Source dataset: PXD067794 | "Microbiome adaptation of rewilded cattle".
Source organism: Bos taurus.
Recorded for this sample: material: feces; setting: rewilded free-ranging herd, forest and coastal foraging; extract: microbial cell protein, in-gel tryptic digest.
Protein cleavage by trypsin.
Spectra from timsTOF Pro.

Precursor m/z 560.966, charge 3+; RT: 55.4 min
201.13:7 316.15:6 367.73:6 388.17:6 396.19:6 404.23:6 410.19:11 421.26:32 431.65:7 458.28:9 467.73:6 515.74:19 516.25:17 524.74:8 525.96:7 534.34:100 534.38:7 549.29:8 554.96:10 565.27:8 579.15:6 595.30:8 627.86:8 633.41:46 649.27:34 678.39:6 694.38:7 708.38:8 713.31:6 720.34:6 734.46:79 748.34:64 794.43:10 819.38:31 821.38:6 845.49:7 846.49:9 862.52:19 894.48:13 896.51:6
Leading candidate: SHYFGGVAQTVLVFR, 0.99
Modified residues: none
Elemental formula: C79H117N21O20
Calculated mass: 1679.8784 Da
Bond coverage: 8 of 14
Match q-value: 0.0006
Stretches of unproven order: S1-Y3, F4-G6, V13-R15
Assignments: 534.34 = y4, 734.46 = y6, 748.34 = b7, 633.41 = y5, 649.27 = b6, 421.26 = y3, 819.38 = b8, 862.52 = y7, 515.74 = b10-H2O++, 410.19 = b8++, 554.96 = precursor-H2O+++, 458.28 = y8-H2O++, 565.27 = b11-H2O++, 524.74 = b10++, 845.49 = y7-NH3, 404.23 = y3-NH3, 388.17 = b3, 367.73 = y6++